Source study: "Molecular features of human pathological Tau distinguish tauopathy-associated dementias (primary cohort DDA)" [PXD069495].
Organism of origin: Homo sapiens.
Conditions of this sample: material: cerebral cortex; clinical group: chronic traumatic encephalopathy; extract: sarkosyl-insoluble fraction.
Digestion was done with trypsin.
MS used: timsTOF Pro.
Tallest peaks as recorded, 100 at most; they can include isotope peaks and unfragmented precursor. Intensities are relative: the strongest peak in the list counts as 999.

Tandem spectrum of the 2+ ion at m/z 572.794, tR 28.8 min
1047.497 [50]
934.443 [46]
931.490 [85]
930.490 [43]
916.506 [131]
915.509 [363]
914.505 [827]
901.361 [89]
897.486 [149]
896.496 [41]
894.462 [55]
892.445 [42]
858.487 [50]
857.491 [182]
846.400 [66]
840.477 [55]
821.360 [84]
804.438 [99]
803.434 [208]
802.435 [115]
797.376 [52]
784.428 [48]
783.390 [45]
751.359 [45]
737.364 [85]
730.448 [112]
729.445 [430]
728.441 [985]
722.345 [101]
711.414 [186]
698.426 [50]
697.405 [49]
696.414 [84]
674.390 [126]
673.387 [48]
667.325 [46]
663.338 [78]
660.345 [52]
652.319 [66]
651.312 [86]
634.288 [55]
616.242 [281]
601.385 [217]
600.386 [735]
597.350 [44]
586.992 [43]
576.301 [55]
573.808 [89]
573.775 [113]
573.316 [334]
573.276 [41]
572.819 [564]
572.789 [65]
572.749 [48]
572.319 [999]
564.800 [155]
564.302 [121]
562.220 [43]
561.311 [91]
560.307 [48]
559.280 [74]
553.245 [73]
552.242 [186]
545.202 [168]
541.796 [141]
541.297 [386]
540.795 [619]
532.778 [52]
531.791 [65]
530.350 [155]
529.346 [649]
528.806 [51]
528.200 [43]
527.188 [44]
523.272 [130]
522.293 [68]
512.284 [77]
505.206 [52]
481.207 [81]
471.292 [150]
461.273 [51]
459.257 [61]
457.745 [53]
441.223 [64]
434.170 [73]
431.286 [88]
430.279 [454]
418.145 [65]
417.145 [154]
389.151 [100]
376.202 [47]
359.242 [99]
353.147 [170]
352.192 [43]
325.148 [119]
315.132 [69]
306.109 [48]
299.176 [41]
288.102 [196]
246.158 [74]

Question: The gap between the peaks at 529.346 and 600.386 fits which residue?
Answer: The separation is 71.040, consistent with alanine (A) at residue mass 71.037.

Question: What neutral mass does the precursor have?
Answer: The neutral mass is 1143.573 Da, from (m/z − 1.00728) × 2.

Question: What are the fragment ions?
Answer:
- y(2), 246.158
- b(3), 288.102
- internal-GEQ, 315.132
- y(3), 359.242
- a(4), 389.151
- b(4), 417.145
- b(4) 13C, 418.145
- y(4), 430.279
- y(4) 13C, 431.286
- y(10)(2+), 523.272
- b(5)-H2O, 527.188
- y(5), 529.346
- y(5) 13C, 530.350
- b(5), 545.202
- y(6), 600.386
- y(6) 13C, 601.385
- b(6), 616.242
- y(7)-NH3, 711.414
- y(7), 728.441
- y(7) 13C, 729.445
- y(7) 13C2, 730.448
- y(8), 857.491
- y(8) 13C, 858.487
- y(9)-H2O, 896.496
- y(9)-NH3, 897.486
- y(9), 914.505
- y(9) 13C, 915.509
- y(9) 13C2, 916.506

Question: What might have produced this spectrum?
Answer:
#1 [Formyl]-AMGEQAVALAR | high, 90%

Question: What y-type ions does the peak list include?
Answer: y2, y3, y4, y5, y6, y7, y8, y9 and y10.